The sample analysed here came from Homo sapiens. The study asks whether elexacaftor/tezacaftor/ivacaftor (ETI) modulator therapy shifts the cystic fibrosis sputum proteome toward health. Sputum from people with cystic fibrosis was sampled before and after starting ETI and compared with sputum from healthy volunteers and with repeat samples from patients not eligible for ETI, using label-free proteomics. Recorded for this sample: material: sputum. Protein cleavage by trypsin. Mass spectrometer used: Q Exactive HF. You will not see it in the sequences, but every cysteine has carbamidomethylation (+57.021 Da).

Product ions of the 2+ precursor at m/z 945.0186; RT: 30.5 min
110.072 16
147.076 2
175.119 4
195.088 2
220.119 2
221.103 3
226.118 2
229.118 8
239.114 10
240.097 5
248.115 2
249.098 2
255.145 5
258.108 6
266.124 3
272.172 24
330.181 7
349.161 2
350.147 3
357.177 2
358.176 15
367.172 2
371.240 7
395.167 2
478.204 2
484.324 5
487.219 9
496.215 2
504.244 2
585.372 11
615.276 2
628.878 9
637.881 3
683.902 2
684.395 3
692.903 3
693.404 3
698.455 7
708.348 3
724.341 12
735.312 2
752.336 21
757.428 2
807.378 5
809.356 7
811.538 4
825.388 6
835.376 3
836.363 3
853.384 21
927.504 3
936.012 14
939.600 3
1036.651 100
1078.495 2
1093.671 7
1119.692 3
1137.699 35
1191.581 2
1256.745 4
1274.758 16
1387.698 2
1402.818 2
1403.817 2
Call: (-17.03)-QFVEQHTPQLLTLVPR
Estimated probability: 99%
PTMs: cyclisation to pyroglutamate on the N-terminus
Molecular formula: C87H137N23O24
Organism: Homo sapiens
Order taken from the database: Q1-V3
Marked peaks:
110.072 16 immonium H
147.076 2 ?
175.119 4 y1
195.088 2 ?
220.119 2 ?
221.103 3 int(HT-H2O)
226.118 2 int(PQ)
229.118 8 int(VE)
239.114 10 int(HT)
240.097 5 int(EQ-H2O)
248.115 2 ?
249.098 2 ?
255.145 5 y2-NH3
258.108 6 int(EQ)
266.124 3 int(QH)
272.172 24 y2
330.181 7 a3
349.161 2 int(QHT-H2O)
350.147 3 ?
357.177 2 int(VEQ)
358.176 15 b3
367.172 2 int(QHT)
371.240 7 y3
395.167 2 int(EQH)
478.204 2 ?
484.324 5 y4
487.219 9 b4
496.215 2 int(EQHT)
504.244 2 int(FVEQ)
585.372 11 y5
615.276 2 b5
628.878 9 y11-H2O++
637.881 3 y11++
683.902 2 ?
684.395 3 ?
692.903 3 y12-H2O++
693.404 3 y12-NH3++
698.455 7 y6
708.348 3 ?
724.341 12 a6
735.312 2 b6-NH3
752.336 21 b6
757.428 2 y13-H2O++
807.378 5 ?
809.356 7 ?
811.538 4 y7
825.388 6 a7
835.376 3 b7-H2O
836.363 3 b7-NH3
853.384 21 b7
927.504 3 ?
936.012 14 precursor-H2O++
939.600 3 y8
1036.651 100 y9
1078.495 2 b9
1093.671 7 ?
1119.692 3 y10-H2O
1137.699 35 y10
1191.581 2 b10
1256.745 4 y11-H2O
1274.758 16 y11
1387.698 2 b12-H2O
1402.818 2 y12
1403.817 2 y12 isotope